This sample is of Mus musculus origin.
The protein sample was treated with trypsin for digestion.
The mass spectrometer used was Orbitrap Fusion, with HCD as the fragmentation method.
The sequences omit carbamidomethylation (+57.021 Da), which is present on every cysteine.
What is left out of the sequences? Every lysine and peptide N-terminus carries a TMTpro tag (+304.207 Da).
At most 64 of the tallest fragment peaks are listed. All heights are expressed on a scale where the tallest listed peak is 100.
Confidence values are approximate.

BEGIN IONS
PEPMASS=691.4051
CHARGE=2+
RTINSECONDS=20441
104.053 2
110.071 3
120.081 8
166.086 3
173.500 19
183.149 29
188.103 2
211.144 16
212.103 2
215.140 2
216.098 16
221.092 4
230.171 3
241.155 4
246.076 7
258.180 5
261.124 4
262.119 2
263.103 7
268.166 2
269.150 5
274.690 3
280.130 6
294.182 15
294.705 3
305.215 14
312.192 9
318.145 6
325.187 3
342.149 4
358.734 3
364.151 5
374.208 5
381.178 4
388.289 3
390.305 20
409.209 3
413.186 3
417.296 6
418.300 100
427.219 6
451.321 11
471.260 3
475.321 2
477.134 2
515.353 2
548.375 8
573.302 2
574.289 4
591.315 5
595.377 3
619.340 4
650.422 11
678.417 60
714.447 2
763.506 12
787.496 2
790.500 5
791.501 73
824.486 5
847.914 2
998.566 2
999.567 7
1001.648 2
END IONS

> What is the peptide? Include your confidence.
- IPYLPITNF (secure, 99%)

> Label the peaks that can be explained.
[(120.081, "immonium F"), (166.086, "y1"), (183.149, "LP-CO internal"), (188.103, "TN-CO internal"), (211.144, "LP internal"), (215.140, "IT internal"), (216.098, "TN internal"), (261.124, "PY internal"), (262.119, "y2-H2O"), (263.103, "y2-NH3"), (280.130, "y2"), (294.182, "PIT-H2O internal"), (305.215, "tag ion"), (312.192, "PIT internal"), (364.151, "y3-NH3"), (374.208, "PYL internal"), (381.178, "y3"), (390.305, "a1"), (418.300, "b1"), (471.260, "PYLP internal"), (515.353, "b2"), (573.302, "y5-H2O"), (574.289, "y5-NH3"), (591.315, "y5"), (650.422, "a3"), (678.417, "b3"), (763.506, "a4"), (791.501, "b4"), (1001.648, "b6")]

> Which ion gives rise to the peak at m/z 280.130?
The ion at m/z 280.130 is y2, corresponding to the last 2 residues (NF), charge 1+.

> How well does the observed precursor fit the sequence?
With a calculated m/z of 691.4062, the error comes to -1.5 ppm.

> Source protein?
Filamin-B (Flnb, Q80X90), residues 153 to 161.

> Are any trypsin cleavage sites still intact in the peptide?
None were missed.